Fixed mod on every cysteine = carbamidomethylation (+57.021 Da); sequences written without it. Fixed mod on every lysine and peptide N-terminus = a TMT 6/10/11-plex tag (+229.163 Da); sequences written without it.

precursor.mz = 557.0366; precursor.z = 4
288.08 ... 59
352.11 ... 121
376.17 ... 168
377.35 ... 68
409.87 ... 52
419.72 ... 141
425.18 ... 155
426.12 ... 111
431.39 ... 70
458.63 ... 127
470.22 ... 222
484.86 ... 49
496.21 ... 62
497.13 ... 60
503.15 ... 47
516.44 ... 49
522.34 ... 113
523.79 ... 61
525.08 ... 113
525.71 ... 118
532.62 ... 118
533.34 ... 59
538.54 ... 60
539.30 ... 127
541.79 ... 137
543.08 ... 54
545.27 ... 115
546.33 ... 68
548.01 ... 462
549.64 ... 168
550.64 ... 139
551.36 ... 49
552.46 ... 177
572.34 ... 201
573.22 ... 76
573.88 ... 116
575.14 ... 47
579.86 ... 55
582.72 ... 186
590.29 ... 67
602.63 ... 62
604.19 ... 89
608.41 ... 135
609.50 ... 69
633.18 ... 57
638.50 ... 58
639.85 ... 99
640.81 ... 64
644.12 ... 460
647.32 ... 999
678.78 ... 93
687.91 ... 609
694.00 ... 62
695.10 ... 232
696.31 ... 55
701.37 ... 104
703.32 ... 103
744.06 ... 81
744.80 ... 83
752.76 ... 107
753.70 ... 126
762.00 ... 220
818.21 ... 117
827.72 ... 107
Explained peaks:
* 288.08 = y2
* 425.18 = y3
* 572.34 = y4
* 703.32 = y5
* 818.21 = y6
* 644.12 = y10++
* 701.37 = b5
* 419.72 = b6++
* 470.22 = b7++
* 639.85 = b10++
* 762.00 = b12++
* 827.72 = b13++
* 573.22 = y4 iso1
Best candidate: EATGLHTPLEEDMFHLR (prob. 0.99)
Modified residues: only the fixed ones
Theoretical neutral mass: 2224.1149 Da
Bond coverage: 9 of 16
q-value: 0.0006
From protein: Nephrocystin-4 (Nphp4, P59240)
Residues: 1027-1043
Organism: Mus musculus
Stretches of unproven order: E1-L5, P8-E10, L16-R17

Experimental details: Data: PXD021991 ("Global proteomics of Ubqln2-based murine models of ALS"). Organisms in this study: Homo sapiens and Mus musculus. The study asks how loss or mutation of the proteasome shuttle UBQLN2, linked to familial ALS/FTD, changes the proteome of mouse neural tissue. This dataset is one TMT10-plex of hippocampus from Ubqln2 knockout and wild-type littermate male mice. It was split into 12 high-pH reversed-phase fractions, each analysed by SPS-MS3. Sample details: material: hippocampus; tmt channels: Ubqln2 knockout and wild type littermates mixed; method: TMT10-plex SPS-MS3, Orbitrap Fusion; fraction: 11. The peptides result from digestion with trypsin. The method of fragmentation was CID. Fragment masses are of low resolution, good to about 0.5 m/z.